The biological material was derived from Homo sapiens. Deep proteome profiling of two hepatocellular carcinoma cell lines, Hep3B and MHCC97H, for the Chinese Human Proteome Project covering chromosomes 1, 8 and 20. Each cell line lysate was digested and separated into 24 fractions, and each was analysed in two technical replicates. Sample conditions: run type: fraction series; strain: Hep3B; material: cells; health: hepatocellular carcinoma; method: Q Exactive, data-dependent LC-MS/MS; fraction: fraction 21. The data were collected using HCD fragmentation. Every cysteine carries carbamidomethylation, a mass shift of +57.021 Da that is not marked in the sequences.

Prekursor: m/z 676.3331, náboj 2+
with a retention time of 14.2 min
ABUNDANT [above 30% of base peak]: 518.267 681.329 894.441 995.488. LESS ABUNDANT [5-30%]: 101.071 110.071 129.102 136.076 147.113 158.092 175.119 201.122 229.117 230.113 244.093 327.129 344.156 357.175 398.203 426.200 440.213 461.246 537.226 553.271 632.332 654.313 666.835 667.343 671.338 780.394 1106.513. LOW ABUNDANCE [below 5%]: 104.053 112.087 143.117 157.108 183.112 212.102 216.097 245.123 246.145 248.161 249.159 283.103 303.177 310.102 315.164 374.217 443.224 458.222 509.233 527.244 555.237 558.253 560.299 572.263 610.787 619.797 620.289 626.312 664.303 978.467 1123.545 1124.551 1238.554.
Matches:
- LDQTNVYGSAQR (99%)
Elemental formula: C56H90N18O21
Share of listed intensity explained: 78%
Source protein: Heterogeneous nuclear ribonucleoprotein U-like protein 1 (HNRNPUL1, Q9BUJ2)
Residues: 504-515
Species: Homo sapiens
Order taken from the database: none
Labelled peaks: 101.071 = Q immonium, 112.087 = R-NH3 immonium, 136.076 = Y immonium, 157.108 = y1-H2O, 158.092 = y1-NH3, 175.119 = y1, 201.122 = a2, 212.102 = QT-H2O internal, 216.097 = TN internal, 229.117 = b2, 230.113 = QT internal, 244.093 = DQ internal, 303.177 = y2, 315.164 = TNV internal, 344.156 = QTN internal, 357.175 = b3, 374.217 = y3, 440.213 = b4-H2O, 443.224 = QTNV internal, 458.222 = b4, 461.246 = y4, 518.267 = y5, 553.271 = y10-H2O^2, 555.237 = b5-NH3, 572.263 = b5, 610.787 = y11-H2O^2, 619.797 = y11^2, 654.313 = b6-NH3, 664.303 = y6-NH3, 671.338 = b6, 681.329 = y6, 780.394 = y7, 894.441 = y8, 978.467 = b9, 995.488 = y9, 1106.513 = y10-NH3, 1123.545 = y10, 1124.551 = y10 iso1, 1238.554 = y11